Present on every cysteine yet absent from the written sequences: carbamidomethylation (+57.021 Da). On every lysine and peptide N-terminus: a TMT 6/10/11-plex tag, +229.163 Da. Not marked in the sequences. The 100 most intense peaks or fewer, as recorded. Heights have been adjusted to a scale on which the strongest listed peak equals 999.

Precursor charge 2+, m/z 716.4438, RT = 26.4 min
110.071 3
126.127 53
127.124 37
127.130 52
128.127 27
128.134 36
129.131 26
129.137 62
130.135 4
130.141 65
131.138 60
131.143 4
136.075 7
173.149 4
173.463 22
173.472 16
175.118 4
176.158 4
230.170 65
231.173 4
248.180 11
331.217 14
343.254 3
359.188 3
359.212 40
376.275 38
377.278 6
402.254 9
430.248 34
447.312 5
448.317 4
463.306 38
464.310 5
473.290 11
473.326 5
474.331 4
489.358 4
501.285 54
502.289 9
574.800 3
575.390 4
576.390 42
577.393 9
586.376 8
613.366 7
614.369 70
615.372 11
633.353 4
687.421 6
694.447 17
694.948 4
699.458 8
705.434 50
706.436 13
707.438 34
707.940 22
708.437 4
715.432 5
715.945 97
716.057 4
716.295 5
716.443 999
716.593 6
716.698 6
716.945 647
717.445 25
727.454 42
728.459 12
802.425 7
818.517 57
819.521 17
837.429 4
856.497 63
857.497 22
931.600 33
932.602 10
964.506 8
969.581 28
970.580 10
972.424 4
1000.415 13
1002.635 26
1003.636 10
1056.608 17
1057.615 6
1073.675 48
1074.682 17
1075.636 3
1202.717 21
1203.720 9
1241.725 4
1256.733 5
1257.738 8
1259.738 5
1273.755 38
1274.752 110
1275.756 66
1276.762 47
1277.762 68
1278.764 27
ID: EAALLELSK
Conf.: 99%
Alternatives: none
Mods: only the fixed ones
Theoretical neutral mass: 1430.8750 Da
Mass error: -1.4 ppm
Explained intensity: 81%
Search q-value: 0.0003
From protein: Putative cell differentiation protein (CTHT_0041220, G0SA71)
Position in protein: 93-101
Precursor neutral mass: 1430.873 Da
Stretches of unproven order: none
Peak assignments:
716.443 → parent^2
716.945 → parent^2 M+1
614.369 → b4
230.170 → cleaved tag
130.141 → reporter
856.497 → b6
129.137 → reporter
131.138 → reporter
818.517 → y5
501.285 → b3
126.127 → reporter
127.130 → reporter
705.434 → y4
1073.675 → y8
576.390 → y3
727.454 → b5
359.212 → b1
376.275 → y1
463.306 → y2
127.124 → reporter
128.134 → reporter
430.248 → b2
707.438 → parent-H2O^2
931.600 → y6
969.581 → b7
128.127 → reporter
129.131 → reporter
1002.635 → y7
717.445 → parent^2 M+2
857.497 → b6 M+1
707.940 → parent-H2O^2 M+1
1056.608 → b8
1074.682 → y8 M+1
819.521 → y5 M+1
331.217 → a1
706.436 → y4 M+1
728.459 → b5 M+1
615.372 → b4 M+1
473.290 → a3
1003.636 → y7 M+1
932.602 → y6 M+1
970.580 → b7 M+1
402.254 → a2
577.393 → y3 M+1
502.289 → b3 M+1
586.376 → a4
699.458 → a5
377.278 → y1 M+1
1057.615 → b8 M+1
687.421 → y4-H2O
464.310 → y2 M+1
130.135 → reporter
131.143 → reporter
708.437 → parent-H2O^2 M+2
231.173 → cleaved tag M+1

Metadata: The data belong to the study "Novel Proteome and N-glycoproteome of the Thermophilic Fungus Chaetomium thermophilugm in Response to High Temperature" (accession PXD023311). Sample species: Thermochaetoides thermophila. Sample conditions: strain: CGMCC 3.17990; material: mycelium; medium: CCM medium; time: 3 days growth; temperature: 30, 50 and 55 °C mixed in one TMT set; fraction: 1. The proteins were cleaved with trypsin. The instrument in this experiment was Q Exactive Plus; ions were fragmented by HCD.